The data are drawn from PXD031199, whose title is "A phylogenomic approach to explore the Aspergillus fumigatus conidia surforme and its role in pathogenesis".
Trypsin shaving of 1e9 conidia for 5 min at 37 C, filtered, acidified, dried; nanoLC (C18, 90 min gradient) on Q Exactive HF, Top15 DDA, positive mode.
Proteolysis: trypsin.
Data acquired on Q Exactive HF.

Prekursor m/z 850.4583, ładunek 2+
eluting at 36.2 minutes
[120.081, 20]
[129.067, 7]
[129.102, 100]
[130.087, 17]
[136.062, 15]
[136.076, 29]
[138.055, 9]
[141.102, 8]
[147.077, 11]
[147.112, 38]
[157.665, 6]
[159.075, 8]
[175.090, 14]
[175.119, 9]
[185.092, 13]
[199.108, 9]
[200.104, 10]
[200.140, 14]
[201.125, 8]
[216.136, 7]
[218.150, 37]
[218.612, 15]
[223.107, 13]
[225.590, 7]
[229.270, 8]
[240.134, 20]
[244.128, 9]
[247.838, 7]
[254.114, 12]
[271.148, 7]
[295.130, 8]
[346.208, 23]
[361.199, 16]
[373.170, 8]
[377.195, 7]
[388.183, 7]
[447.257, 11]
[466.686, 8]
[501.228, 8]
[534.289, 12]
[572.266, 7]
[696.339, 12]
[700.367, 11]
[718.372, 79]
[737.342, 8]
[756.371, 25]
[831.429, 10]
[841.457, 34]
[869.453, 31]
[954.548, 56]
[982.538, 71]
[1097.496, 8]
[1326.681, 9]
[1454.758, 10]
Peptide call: GGRTAAQNIIPSSTGAAK
Match probability: 99%
Elemental formula: C70H122N24O25 | Theoretical neutral mass: 1698.9013 Da | Mass error: +0.4 ppm | Precursor neutral mass: 1698.902 Da
Peak labels: internal GA at 129.067, y(1)-H2O at 129.102, y(1)-NH3 at 130.087, y(1) at 147.112, internal TG at 159.075, internal PS at 185.092, internal AQ at 200.104, y(2)-H2O at 200.140, y(2)-NH3 at 201.125, y(2) at 218.150, internal TAA at 244.128, b(3) at 271.148, y(4) at 346.208, internal PSST at 373.170, y(5) at 447.257, internal PSSTGA at 501.228, y(6) at 534.289, y(8)-H2O at 700.367, y(8) at 718.372, b(8) at 756.371, precursor-H2O++ at 841.457, b(9) at 869.453, a(10) at 954.548, b(10) at 982.538